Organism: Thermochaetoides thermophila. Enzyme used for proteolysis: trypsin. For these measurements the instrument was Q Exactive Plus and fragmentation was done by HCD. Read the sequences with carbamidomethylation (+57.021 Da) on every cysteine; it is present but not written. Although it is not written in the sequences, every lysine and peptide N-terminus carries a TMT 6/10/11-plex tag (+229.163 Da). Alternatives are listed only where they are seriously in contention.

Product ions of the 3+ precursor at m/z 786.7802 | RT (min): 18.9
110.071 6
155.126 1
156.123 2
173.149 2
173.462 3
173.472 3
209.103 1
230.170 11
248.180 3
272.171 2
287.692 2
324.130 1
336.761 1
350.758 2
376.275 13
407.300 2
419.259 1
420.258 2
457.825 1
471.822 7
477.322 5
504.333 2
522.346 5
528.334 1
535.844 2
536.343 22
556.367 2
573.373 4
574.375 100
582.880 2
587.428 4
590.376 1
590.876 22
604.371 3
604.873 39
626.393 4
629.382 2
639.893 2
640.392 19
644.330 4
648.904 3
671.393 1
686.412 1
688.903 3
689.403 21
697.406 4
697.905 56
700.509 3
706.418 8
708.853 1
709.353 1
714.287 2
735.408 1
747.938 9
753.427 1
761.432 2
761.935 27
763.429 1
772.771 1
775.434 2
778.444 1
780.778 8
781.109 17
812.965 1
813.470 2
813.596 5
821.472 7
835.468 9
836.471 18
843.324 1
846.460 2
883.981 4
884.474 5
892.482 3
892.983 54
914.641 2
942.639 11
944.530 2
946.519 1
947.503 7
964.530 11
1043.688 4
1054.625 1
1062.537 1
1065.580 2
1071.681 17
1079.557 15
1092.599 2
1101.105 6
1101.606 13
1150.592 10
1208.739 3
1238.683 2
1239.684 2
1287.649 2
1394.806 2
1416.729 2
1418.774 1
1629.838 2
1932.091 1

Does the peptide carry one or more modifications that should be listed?
Modifications to report: none.

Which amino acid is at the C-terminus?
The residue is lysine (K).

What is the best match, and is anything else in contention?
#1 KLLEEHADQFDPTK - very high, 99%

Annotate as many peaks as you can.
y3 (574.375) | b8(2+) (697.905) | b11(2+) (892.983) | b6(2+) (604.873) | b9(2+) (761.935) | b5(2+) (536.343) | y4 (689.403) | b7(2+) (640.392) | y5 (836.471) | parent-NH3(3+) (781.109) | b5 (1071.681) | y7 (1079.557) | y1 (376.275) | y6 (964.530) | b4 (942.639) | cleaved tag (230.170) | y8 (1150.592) | b10(2+) (835.468) | parent-H2O(3+) (780.778) | b4(2+) (471.822) | y6-NH3 (947.503) | imm H (110.071) | b11-NH3(2+) (884.474) | b3 (813.596) | y2 (477.322) | b1 (587.428) | y9(2+) (644.330) | a5 (1043.688) | b11-H2O(2+) (883.981) | b2 (700.509) | b8-H2O(2+) (688.903) | b6 (1208.739) | b8 (1394.806) | b2(2+) (350.758) | b3(2+) (407.300) | y3-H2O (556.367) | y3(2+) (287.692) | y9 (1287.649) | a4 (914.641) | b9-NH3(2+) (753.427) | y10(2+) M+1 (709.353) | y10(2+) (708.853) | y4-H2O (671.393) | y6-H2O (946.519) | int. HA (209.103) | y7-NH3 (1062.537) | int. HAD (324.130)